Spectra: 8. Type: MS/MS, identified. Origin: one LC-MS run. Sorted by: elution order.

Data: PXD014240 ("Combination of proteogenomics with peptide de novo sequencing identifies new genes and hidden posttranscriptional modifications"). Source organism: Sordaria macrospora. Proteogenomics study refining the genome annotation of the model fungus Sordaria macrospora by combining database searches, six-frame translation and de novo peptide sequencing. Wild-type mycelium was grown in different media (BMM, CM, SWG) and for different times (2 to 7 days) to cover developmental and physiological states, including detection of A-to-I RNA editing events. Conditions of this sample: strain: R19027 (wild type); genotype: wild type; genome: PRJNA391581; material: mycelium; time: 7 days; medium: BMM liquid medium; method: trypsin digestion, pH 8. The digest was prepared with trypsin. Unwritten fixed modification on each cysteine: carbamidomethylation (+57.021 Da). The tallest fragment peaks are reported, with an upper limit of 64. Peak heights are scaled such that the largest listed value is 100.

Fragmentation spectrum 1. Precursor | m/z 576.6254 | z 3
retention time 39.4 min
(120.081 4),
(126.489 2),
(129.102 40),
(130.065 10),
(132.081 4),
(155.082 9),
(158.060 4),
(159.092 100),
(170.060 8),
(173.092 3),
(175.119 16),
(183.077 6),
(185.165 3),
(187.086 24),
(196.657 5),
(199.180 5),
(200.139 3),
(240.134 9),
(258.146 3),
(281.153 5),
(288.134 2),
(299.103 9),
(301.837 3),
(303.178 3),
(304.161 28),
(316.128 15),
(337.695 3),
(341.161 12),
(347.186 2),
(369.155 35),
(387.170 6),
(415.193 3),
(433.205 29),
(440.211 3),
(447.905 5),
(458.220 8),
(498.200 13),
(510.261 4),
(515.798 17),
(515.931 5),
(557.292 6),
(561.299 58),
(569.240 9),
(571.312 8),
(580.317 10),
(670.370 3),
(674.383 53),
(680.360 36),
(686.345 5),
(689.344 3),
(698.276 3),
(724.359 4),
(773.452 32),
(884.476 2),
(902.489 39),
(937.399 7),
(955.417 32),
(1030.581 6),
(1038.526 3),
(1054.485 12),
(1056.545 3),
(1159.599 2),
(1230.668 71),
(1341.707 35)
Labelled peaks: 159.092 imm W | 1230.668 y10 | 561.299 y4 | 674.383 y5 | 902.489 y7 | 680.360 y11^2+ | 369.155 b3 | 1341.707 y11-H2O | 955.417 b8 | 773.452 y6 | 433.205 y3 | 304.161 y2 | 515.798 y8^2+ | 175.119 y1 | 316.128 WE internal | 498.200 b4 | 1054.485 b9 | 341.161 a3 | 580.317 y9^2+ | 240.134 EK-H2O internal | 155.082 a2 | 569.240 b5 | 571.312 y9-H2O^2+ | 937.399 b8-H2O | 1030.581 y8 | 183.077 b2 | 281.153 y4^2+ | 515.931 y12^3+ | 698.276 b6 | 258.146 EK internal | 337.695 y5^2+ | 415.193 y3-H2O | 884.476 y7-H2O | 288.134 WE-CO internal
Rank 1: [Gln->pyro-Glu]-QAWEAEKEVIKEER - near certain
Precursor mass error: +1.0 ppm
Protein match: TATA element modulatory factor 1 TATA binding domain-containing protein (SMACR_00482, A0A8S9A1P1)
Precursor neutral mass: 1726.854 Da

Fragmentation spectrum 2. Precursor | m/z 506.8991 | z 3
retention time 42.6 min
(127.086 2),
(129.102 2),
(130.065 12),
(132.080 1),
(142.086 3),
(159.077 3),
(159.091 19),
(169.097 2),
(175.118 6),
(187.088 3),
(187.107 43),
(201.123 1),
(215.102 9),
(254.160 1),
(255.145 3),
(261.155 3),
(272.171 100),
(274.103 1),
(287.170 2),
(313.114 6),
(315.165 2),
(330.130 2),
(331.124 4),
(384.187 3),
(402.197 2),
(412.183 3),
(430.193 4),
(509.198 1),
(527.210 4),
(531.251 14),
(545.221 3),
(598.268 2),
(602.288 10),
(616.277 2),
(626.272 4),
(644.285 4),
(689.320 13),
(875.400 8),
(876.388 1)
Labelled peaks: 272.171 y2 | 187.107 a2 | 159.091 imm W | 531.251 y5 | 689.320 y7 | 602.288 y6 | 215.102 b2 | 875.400 y8 | 175.118 y1 | 331.124 DGTG internal | 626.272 b7-H2O | 527.210 b6-H2O | 644.285 b7 | 159.077 GT internal | 545.221 b6 | 255.145 y2-NH3 | 315.165 GTGV internal | 330.130 b3 | 254.160 y2-H2O | 274.103 DGT internal
Rank 1: DVDGTGVWSAGSDPR - near certain
Precursor mass error: +0.5 ppm
Protein match: Lincomycin-condensing protein lmbA (SMACR_04456, A0A8S8ZUP2)
Precursor neutral mass: 1517.675 Da

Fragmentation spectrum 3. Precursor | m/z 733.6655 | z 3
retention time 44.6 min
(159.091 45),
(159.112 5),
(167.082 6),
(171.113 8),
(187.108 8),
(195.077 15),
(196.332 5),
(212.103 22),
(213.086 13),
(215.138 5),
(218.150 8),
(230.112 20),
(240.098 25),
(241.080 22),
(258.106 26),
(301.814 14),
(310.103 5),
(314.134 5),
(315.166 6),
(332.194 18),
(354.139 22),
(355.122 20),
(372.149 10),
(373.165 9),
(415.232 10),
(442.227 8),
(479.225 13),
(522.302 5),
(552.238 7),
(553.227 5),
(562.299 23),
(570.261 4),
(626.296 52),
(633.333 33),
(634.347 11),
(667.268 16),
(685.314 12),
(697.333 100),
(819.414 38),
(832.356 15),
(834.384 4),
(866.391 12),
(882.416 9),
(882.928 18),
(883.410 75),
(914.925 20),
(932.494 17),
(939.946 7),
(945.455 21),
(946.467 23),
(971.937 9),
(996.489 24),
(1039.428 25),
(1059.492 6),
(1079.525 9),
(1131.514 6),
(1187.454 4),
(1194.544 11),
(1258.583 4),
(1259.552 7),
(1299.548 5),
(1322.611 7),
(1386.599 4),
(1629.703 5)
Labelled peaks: 697.333 y6 | 883.410 y7 | 626.296 y5 | 159.091 imm W | 819.414 y7-CH4SO | 633.333 y6-CH4SO | 258.106 b2 | 240.098 b2-H2O | 1039.428 b9-NH3 | 996.489 y8 | 562.299 y5-CH4SO | 354.139 b3-H2O | 212.103 NP internal | 241.080 b2-NH3 | 355.122 b3-NH3 | 230.112 a2 | 332.194 y3 | 932.494 y8-CH4SO | 667.268 b6-H2O | 479.225 y4 | 685.314 PTDKQD internal | 866.391 y7-NH3 | 372.149 b3 | 415.232 y4-CH4SO | 1079.525 y9-CH4SO | 442.227 PTDK internal | 218.150 y2 | 552.238 b5-H2O | 1322.611 y11-CH4SO | 315.166 y3-NH3 | 314.134 PTD internal | 553.227 b5-NH3 | 1299.548 b11-NH3 | 1386.599 y11 | 570.261 b5 | 1258.583 y10
Rank 1: QENPTDKQDM[Oxidation]LWAFM[Oxidation]NAK - near certain
Precursor mass error: -1.2 ppm
Protein match: Cytochrome P450 (SMACR_07680, A0A8S8ZZI7)
Precursor neutral mass: 2197.975 Da

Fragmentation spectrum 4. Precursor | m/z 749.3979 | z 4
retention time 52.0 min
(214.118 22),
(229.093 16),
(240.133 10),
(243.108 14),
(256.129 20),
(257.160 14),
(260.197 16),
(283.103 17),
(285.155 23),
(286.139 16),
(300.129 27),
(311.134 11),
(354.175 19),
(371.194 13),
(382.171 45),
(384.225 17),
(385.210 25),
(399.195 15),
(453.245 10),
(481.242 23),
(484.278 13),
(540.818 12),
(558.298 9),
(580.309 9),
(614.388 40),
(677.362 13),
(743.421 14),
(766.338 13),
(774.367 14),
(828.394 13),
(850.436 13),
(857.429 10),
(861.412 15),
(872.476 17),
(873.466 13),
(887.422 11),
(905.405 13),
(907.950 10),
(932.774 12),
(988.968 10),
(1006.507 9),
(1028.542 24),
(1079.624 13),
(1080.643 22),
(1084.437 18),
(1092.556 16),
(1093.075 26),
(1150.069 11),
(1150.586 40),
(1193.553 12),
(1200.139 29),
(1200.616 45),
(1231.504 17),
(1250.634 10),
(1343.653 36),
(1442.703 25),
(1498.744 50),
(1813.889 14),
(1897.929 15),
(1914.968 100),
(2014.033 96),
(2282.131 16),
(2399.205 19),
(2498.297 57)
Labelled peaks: 1914.968 y17 | 2014.033 y18 | 382.171 b5-NH3 | 614.388 y5 | 1343.653 y12 | 300.129 NGGA internal | 1442.703 y13 | 1028.542 y9 | 481.242 b6-NH3 | 285.155 GGAV internal | 214.118 b2 | 872.476 y7 | 286.139 DGL internal | 2282.131 y21-NH3 | 1092.556 y20^2+ | 260.197 y2 | 229.093 NGG internal | 1897.929 y17-NH3 | 399.195 b5 | 1813.889 y16 | 743.421 y6 | 257.160 QK internal | 850.436 b10-H2O | 311.134 b4-NH3 | 1150.069 y21^2+ | 580.309 b7-NH3
Rank 1: VNGGAVVVDGLVTDQKVGEEGVEEPKELK - very likely
Precursor mass error: +2.3 ppm
Protein match: Serine hydrolase domain-containing protein (SMACR_09108, A0A8S8ZE70)
Precursor neutral mass: 2993.562 Da

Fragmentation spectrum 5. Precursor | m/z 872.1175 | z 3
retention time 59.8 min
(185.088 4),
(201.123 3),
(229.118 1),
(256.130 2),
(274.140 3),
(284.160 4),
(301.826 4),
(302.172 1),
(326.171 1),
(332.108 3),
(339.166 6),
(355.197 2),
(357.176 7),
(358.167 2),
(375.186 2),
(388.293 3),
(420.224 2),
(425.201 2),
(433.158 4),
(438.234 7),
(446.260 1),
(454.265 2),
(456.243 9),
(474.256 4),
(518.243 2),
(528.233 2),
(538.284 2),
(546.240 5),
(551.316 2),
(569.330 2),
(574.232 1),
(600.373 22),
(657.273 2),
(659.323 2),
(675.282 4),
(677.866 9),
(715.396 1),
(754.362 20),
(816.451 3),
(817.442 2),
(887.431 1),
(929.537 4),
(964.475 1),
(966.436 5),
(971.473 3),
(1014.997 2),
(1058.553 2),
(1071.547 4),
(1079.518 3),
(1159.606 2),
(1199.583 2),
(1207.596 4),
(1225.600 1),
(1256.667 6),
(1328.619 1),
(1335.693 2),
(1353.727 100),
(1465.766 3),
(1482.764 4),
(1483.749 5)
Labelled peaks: 1353.727 y12 | 600.373 y5 | 456.243 b5-H2O | 357.176 b4-H2O | 1256.667 y11 | 433.158 TSED internal | 474.256 b5 | 929.537 y8 | 1482.764 y13 | 284.160 TTV-H2O internal | 332.108 SED internal | 388.293 y3 | 816.451 y7 | 1465.766 y13-NH3 | 274.140 b3 | 201.123 TV internal | 256.130 b3-H2O | 1058.553 y9 | 1159.606 y10 | 569.330 b6-H2O | 454.265 PDLK internal | 425.201 EPPT internal | 538.284 PPTEI internal | 375.186 b4 | 1335.693 y12-H2O | 1225.600 b23-H2O^2+ | 715.396 y6 | 326.171 PDL internal | 302.172 TTV internal | 446.260 a5 | 229.118 DI internal
Rank 1: TATTVITSEDIEPPTEITDPDLKK - near certain
Precursor mass error: +1.3 ppm
Protein match: Serine/threonine-protein phosphatase (SMACR_08534, A0A8S8ZI02)
Precursor neutral mass: 2613.331 Da

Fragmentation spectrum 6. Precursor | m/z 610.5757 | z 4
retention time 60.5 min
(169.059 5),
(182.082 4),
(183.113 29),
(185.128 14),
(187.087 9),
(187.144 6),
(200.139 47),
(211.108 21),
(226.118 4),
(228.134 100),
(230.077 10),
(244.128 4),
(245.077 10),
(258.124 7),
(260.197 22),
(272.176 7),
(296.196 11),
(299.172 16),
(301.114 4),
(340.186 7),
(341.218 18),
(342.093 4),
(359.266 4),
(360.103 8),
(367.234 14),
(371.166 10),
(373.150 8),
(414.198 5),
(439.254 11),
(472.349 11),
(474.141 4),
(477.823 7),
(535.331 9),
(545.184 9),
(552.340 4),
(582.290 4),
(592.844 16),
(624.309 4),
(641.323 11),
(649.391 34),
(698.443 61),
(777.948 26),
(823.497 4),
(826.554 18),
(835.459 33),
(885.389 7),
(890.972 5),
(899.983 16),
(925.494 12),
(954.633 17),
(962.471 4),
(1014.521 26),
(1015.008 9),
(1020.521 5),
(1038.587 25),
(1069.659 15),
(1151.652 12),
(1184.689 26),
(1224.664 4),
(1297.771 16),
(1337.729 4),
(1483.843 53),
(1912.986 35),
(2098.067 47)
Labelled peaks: 228.134 b2 | 698.443 y6 | 1483.843 y12 | 200.139 a2 | 649.391 y11^2+ | 835.459 y14^2+ | 1014.521 y17^2+ | 777.948 y13^2+ | 1184.689 y10 | 260.197 y2 | 211.108 b2-NH3 | 341.218 b3 | 954.633 y8 | 899.983 y15^2+ | 299.172 NLA internal | 592.844 y10^2+ | 1297.771 y11 | 1069.659 y9 | 185.128 LA internal | 439.254 PELV internal | 641.323 b6 | 472.349 y4 | 245.077 DE internal | 230.077 ND internal | 535.331 y9^2+ | 373.150 DAW internal | 360.103 DED internal | 340.186 PEL internal | 885.389 b8 | 258.124 AW internal | 477.823 y8^2+ | 890.972 y15-H2O^2+ | 414.198 LAND internal | 359.266 y3 | 301.114 AND internal | 342.093 DED-H2O internal | 552.340 PELVI internal | 244.128 DK internal
Rank 1: INLANDEDAWLDDKKPELVIK - near certain
Precursor mass error: +1.8 ppm
Protein match: DNA-directed RNA polymerase III subunit RPC3 (SMACR_07798, A0A8S8ZNQ8)
Precursor neutral mass: 2438.274 Da

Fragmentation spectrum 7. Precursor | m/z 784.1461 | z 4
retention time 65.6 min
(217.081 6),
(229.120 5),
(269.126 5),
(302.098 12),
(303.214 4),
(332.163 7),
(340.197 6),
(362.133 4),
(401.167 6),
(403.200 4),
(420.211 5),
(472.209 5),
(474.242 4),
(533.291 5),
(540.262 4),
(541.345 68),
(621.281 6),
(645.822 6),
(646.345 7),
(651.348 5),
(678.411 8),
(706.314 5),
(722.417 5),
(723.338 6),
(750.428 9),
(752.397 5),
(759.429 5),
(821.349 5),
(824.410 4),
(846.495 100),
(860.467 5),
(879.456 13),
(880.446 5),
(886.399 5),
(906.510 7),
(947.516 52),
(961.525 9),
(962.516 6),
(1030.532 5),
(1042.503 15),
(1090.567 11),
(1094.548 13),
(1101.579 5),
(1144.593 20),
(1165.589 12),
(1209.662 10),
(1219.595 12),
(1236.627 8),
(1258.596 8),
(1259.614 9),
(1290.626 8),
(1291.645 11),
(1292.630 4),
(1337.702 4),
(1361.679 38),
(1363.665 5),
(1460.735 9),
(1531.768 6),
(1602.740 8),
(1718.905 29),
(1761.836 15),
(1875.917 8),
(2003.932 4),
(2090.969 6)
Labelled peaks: 1718.905 y15 | 1209.662 y10 | 906.510 y7 | 646.345 y5 | 723.338 b6 | 706.314 b6-NH3 | 886.399 b7 | 759.429 y6 | 1337.702 y11 | 303.214 y2
Rank 1: QHSIQEYQTATGAPGNLQGFVFIEVDRK - very likely
Precursor mass error: -2.4 ppm
Protein match: Amidohydrolase-related domain-containing protein (SMACR_03114, A0A8S9A0P8)
Precursor neutral mass: 3132.555 Da
Likely interfering peptide: SLMAAM[Oxidation]PFAVIGSEK [z=2] - 332.163 b3 | 403.200 b4 | 533.291 y5 | 947.516 y9 | 1094.548 y10 | 1165.589 y11 | 1236.627 y12 | 1292.630 b13

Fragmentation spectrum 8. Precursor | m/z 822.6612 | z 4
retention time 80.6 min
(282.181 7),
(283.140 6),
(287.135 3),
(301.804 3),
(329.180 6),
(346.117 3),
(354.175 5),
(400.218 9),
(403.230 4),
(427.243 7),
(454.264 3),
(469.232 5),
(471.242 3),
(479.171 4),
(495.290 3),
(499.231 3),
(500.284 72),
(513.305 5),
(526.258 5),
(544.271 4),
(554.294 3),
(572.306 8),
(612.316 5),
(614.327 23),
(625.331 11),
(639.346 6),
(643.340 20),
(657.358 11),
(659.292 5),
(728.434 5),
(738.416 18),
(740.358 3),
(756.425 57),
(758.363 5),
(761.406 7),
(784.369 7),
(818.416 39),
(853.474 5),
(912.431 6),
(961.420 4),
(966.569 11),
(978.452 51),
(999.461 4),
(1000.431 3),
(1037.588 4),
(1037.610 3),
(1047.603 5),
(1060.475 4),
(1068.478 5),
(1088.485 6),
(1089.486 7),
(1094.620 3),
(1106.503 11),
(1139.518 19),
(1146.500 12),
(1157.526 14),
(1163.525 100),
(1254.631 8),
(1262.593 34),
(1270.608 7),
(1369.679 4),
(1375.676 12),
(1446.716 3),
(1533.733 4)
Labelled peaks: 1163.525 y11 | 500.284 y5 | 756.425 b9 | 978.452 y9 | 818.416 y8 | 1262.593 y12 | 614.327 y6 | 738.416 b9-H2O | 1375.676 y13 | 1146.500 y11-NH3 | 966.569 b11 | 1106.503 y10 | 657.358 b8 | 400.218 b5 | 761.406 y7 | 1089.486 y10-NH3 | 282.181 PIA internal | 1088.485 y21-H2O^2+ | 639.346 b8-H2O | 283.140 PGQ internal | 329.180 b4 | 612.316 PIAGCL internal | 728.434 a9 | 758.363 y15-H2O^2+ | 513.305 b6 | 853.474 b10 | 354.175 PGQA internal | 403.230 y4 | 1533.733 y15 | 961.420 y9-NH3 | 479.171 CGFN internal | 1037.610 b12 | 499.231 PIAGC internal | 1446.716 y14 | 1094.620 b13 | 346.117 GQC internal | 495.290 b6-H2O | 287.135 ASGA internal
Rank 1: IASGALSGVPIAGCLGDQSSALVGQCGFNPGQAK - near certain
Precursor mass error: +2.5 ppm
Protein match: glycerol kinase (SMACR_07929, A0A8S8ZG66)
Precursor neutral mass: 3286.616 Da